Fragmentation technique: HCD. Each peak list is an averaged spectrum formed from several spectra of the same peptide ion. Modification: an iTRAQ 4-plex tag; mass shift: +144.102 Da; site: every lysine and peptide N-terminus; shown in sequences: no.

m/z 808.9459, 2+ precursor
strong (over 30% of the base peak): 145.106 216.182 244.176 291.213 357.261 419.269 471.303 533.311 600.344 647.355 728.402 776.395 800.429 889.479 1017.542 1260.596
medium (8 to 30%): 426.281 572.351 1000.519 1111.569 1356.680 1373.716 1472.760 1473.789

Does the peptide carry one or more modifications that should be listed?
No, none to report.

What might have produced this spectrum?
1. VLNEQLENNQK | very strong

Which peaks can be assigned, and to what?
tag ion at 145.106 | a1 at 216.182 | b1 at 244.176 | y1 at 291.213 | b2 at 357.261 | y2 at 419.269 | b3 at 471.303 | y3 at 533.311 | a4 at 572.351 | b4 at 600.344 | y4 at 647.355 | b5 at 728.402 | y5 at 776.395 | parent-NH3++ at 800.429 | y6 at 889.479 | y7-NH3 at 1000.519 | y7 at 1017.542 | y10-NH3 at 1356.680 | y10 at 1373.716

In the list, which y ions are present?
y1, y2, y3, y4, y5, y6, y7 and y10.

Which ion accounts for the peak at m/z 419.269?
What appears at m/z 419.269 is y2, namely the last 2 residues (QK), charge 1+.